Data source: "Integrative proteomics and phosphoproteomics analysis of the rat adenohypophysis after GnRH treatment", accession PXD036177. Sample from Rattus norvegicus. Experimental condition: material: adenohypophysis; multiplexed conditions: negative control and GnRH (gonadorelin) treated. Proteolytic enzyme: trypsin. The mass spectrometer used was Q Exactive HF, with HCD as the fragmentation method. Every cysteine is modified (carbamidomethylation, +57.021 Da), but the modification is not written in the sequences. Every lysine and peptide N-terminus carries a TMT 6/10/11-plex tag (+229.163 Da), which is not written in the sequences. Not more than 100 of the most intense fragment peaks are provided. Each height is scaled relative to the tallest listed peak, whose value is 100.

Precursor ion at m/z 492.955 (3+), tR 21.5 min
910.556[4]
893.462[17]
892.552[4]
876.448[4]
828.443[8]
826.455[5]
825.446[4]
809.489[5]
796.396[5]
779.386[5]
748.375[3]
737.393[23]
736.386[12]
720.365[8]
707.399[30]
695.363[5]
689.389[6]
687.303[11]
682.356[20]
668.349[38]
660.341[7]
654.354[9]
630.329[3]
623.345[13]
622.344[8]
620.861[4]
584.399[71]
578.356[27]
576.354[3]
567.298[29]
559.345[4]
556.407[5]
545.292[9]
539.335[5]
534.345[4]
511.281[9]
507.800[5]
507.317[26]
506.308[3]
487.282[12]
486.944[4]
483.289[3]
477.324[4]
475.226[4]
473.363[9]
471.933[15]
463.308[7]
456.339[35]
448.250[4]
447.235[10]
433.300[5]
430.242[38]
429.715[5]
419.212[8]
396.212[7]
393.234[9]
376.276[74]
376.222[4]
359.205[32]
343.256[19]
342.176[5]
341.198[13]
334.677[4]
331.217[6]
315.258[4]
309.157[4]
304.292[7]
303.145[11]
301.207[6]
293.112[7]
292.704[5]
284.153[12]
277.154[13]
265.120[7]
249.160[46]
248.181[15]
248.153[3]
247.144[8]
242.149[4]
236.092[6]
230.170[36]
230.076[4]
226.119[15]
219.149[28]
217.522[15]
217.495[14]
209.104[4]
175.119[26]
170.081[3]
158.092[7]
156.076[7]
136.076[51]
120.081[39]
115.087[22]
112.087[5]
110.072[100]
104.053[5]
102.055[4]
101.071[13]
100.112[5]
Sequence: LLQPQTHAPSR (confident)
Modified residues: only the fixed ones
Formula: C62[13C]4H110N19[15N]O18
Monoisotopic mass: 1475.8412 Da
Cleavages seen: 8 of 10
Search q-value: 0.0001
From protein: Ribonuclease L (2',5'-oligoisoadenylate synthetase-dependent) (Rnasel, A6ICV9)
Protein positions: 620-630
Measured neutral mass: 1475.843 Da
Residues whose order the peaks leave open: P4-Q5, P9-S10
Explained peaks: y1 = 175.119, y3 = 359.205, y4 = 430.242, y5 = 567.298, y5²⁺ = 284.153, y6 = 668.349, y6²⁺ = 334.677, y8 = 893.462, y8²⁺ = 447.235, b1 = 343.256, b2 = 456.339, b3 = 584.399, b6 = 910.556, y1-NH3 = 158.092, y3-H2O = 341.198, y3-NH3 = 342.176, y7-NH3 = 779.386, b6-H2O = 892.552, a1 = 315.258, a3 = 556.407, parent-NH3³⁺ = 487.282, Imm-Q = 101.071, Imm-H = 110.072, Imm-R-NH3 = 112.087, cleaved tag = 230.170